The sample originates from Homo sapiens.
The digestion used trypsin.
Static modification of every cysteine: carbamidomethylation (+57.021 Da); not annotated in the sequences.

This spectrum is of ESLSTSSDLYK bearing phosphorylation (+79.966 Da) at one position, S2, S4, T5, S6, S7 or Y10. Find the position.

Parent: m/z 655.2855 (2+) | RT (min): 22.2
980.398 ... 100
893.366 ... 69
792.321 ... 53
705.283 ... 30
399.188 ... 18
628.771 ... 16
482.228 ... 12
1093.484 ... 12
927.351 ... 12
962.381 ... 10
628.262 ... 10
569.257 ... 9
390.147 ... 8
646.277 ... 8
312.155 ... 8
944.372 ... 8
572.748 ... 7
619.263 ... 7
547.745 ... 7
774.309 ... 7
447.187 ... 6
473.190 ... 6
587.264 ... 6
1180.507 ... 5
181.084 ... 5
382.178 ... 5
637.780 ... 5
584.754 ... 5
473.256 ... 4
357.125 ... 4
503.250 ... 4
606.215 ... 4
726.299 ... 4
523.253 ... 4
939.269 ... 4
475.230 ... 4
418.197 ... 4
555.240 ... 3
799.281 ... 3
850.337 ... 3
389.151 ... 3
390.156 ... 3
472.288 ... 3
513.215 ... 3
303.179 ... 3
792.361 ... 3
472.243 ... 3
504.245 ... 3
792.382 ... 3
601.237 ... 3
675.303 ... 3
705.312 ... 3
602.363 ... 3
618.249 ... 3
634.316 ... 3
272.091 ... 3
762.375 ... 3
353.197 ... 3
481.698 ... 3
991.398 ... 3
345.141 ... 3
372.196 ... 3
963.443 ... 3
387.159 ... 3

The answer is Y10, corresponding to ESLSTSSDLY[Phospho]K. Ion(s) y2 at 390.147 and y4 at 618.249: match for Y10, no match for S7. Y10 fits y2 at 390.147, y4 at 618.249 and y5 at 705.283; the alternative, S6, fails to. Placement on Y10 fits y2 at 390.147, y5 at 705.283 and y6 at 792.321; placement on T5 does not.

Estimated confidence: very strong
Peak assignments: 312.155 b3-H2O, 390.147 y2, 399.188 b4-H2O, 447.187 y7^2, 481.698 y8-H2O^2, 587.264 b6-H2O, 601.237 y4-NH3, 618.249 y4, 646.277 precursor-H2O^2, 705.283 y5, 774.309 y6-H2O, 792.321 y6, 893.366 y7, 962.381 y8-H2O, 980.398 y8, 1093.484 y9, 1180.507 y10